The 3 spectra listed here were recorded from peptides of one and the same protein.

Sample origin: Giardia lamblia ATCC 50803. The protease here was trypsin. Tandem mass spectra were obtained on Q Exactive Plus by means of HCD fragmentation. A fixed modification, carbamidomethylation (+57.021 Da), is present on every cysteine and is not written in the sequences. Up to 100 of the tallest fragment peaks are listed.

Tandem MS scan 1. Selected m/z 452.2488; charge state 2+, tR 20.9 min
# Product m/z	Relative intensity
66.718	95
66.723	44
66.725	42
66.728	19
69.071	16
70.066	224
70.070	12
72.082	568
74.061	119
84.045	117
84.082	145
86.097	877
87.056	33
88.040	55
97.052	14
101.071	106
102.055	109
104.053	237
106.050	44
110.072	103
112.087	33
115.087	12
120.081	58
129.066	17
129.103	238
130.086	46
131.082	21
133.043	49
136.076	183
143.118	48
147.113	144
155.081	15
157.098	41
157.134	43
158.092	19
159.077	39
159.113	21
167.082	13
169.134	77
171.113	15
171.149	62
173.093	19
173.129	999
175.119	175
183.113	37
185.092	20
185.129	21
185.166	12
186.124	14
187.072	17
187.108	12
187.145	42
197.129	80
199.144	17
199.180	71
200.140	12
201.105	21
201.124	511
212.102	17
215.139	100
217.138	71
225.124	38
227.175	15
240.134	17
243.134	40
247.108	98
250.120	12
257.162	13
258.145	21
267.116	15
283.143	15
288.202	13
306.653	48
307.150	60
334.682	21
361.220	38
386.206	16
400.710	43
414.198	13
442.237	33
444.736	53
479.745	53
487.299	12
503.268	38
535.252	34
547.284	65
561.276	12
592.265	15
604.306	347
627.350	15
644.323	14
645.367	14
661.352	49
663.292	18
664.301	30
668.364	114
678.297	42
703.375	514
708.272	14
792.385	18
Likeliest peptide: TVVGGESVR
Confidence: 99%
Peak labels: 175.119 -> y1; 361.220 -> y3; 547.284 -> y5; 604.306 -> y6; 703.375 -> y7; 201.124 -> b2; 158.092 -> y1-17; 257.162 -> y2-17; 183.113 -> b2-18; 74.061 -> a1; 173.129 -> a2; 129.103 -> internal VG-28; 157.098 -> internal VG; 159.077 -> internal GE-28; 159.113 -> internal SV-28; 171.149 -> internal VV-28; 187.072 -> internal GE; 187.108 -> internal SV; 199.144 -> internal VV; 72.082 -> imm V; 84.045 -> imm E-18; 102.055 -> imm E; 112.087 -> imm R-17

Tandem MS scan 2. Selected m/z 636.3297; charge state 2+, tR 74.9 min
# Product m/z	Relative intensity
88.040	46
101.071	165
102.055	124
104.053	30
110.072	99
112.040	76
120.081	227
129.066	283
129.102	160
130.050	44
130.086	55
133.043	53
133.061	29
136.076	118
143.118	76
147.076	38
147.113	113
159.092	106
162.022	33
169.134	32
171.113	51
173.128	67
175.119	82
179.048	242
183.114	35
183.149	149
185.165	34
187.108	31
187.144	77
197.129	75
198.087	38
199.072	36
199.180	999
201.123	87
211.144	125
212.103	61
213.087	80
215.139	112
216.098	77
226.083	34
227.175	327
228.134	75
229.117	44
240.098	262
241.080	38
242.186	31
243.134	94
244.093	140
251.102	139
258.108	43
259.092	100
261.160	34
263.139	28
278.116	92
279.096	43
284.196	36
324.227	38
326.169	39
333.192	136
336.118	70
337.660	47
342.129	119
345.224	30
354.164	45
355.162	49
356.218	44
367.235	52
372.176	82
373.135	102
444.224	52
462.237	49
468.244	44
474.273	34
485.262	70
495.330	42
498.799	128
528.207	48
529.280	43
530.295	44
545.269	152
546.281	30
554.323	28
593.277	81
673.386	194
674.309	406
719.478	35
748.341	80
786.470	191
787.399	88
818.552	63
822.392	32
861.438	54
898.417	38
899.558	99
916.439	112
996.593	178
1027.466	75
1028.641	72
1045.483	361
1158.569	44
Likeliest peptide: LIEELPDEWK
Confidence: 99%
Peak labels: 147.113 -> y1; 333.192 -> y2; 462.237 -> y3; 674.309 -> y5; 337.660 -> y5^2; 787.399 -> y6; 916.439 -> y7; 1045.483 -> y8; 1158.569 -> y9; 227.175 -> b2; 356.218 -> b3; 485.262 -> b4; 129.102 -> y1-18; 130.086 -> y1-17; 444.224 -> y3-18; 1027.466 -> y8-18; 199.180 -> a2; 326.169 -> internal LPD; 342.129 -> internal PDE; 354.164 -> internal IEE-18; 372.176 -> internal IEE; 528.207 -> internal PDEW; 88.040 -> imm D; 102.055 -> imm E; 159.092 -> imm W

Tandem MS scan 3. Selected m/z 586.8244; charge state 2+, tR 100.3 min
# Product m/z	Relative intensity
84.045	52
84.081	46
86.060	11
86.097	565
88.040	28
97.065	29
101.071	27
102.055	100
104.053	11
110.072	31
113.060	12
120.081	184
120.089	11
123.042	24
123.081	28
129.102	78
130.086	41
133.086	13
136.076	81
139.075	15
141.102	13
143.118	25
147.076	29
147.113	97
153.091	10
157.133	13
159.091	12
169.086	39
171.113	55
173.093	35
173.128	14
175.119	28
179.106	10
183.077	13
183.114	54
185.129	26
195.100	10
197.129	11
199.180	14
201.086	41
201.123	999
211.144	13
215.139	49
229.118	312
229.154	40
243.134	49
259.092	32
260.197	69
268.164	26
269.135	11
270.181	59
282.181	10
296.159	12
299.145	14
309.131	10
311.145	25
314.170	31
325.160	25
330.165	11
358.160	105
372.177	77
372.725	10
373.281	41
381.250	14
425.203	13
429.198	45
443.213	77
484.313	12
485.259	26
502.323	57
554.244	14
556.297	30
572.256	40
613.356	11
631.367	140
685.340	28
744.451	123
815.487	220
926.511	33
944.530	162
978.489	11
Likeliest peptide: DLEAIEEILK
Confidence: 99%
Peak labels: 147.113 -> y1; 260.197 -> y2; 373.281 -> y3; 502.323 -> y4; 631.367 -> y5; 744.451 -> y6; 372.725 -> y6^2; 815.487 -> y7; 944.530 -> y8; 229.118 -> b2; 358.160 -> b3; 429.198 -> b4; 129.102 -> y1-18; 130.086 -> y1-17; 484.313 -> y4-18; 613.356 -> y5-18; 926.511 -> y8-18; 88.040 -> a1; 201.123 -> a2; 330.165 -> a3; 157.133 -> internal AI-28; 173.093 -> internal EA-28; 183.077 -> internal EA-18; 185.129 -> internal AI; 201.086 -> internal EA; 215.139 -> internal LE-28; 243.134 -> internal LE; 259.092 -> internal EE; 296.159 -> internal LEA-18; 314.170 -> internal LEA; 372.177 -> internal IEE; 443.213 -> internal EAIE; 485.259 -> internal IEEI; 84.045 -> imm E-18; 84.081 -> imm K-17; 86.097 -> imm L/I; 102.055 -> imm E

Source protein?
Dynein heavy chain (GL50803_00103059, A8BVW7, Giardia intestinalis).